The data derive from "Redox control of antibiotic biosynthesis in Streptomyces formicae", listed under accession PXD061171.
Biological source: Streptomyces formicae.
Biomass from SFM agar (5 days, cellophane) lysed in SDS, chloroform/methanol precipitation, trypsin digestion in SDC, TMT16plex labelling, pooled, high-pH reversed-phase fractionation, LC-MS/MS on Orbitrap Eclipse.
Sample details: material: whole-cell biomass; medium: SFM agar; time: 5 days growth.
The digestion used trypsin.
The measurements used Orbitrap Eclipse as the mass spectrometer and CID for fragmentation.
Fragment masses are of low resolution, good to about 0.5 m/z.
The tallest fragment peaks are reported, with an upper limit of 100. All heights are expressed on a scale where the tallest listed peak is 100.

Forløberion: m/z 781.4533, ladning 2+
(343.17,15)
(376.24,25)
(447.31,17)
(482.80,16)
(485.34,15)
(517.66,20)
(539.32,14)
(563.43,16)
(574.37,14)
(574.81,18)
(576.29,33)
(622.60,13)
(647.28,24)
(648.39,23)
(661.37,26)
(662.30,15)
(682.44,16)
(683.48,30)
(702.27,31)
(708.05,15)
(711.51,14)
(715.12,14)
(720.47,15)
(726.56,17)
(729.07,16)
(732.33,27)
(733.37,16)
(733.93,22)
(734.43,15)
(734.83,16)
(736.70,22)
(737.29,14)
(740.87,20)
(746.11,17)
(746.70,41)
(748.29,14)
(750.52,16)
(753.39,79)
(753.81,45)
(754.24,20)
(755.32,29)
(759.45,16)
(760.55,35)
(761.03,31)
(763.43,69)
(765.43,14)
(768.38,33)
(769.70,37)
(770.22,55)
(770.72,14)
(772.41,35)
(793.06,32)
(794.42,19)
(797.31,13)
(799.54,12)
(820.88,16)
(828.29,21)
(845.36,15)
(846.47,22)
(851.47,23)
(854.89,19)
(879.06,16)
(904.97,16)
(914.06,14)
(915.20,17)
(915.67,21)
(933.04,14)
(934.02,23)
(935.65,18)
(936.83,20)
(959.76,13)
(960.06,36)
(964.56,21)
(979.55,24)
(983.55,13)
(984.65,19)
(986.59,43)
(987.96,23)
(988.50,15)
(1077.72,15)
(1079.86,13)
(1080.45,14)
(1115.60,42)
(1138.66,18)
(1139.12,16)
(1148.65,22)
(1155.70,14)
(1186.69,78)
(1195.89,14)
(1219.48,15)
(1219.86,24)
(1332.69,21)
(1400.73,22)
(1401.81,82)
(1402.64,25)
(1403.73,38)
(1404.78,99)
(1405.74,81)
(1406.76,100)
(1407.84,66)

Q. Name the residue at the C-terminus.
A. R (arginine).

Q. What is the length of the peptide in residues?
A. The peptide is 13 residues long.

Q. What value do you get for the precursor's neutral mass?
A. In daltons, 1560.892, from (m/z − 1.00728) × 2.

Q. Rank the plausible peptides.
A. (tmtpro)-AAEAFGLLAAPAR
Match confidence: high, 99%

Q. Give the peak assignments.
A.
m/z 343.17: y3
m/z 485.34: y5
m/z 711.51: y7
m/z 768.38: y8
m/z 915.67: y9
m/z 986.59: y10
m/z 1115.60: y11
m/z 1186.69: y12
m/z 376.24: b1
m/z 447.31: b2
m/z 576.29: b3
m/z 647.28: b4
m/z 794.42: b5
m/z 851.47: b6
m/z 964.56: b7
m/z 1148.65: b9
m/z 772.41: precursor-18^2+

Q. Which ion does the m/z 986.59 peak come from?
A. The peak at m/z 986.59 is y10: the last 10 residues (AFGLLAAPAR), charge 1+.

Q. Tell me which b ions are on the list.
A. b1, b2, b3, b4, b5, b6, b7 and b9.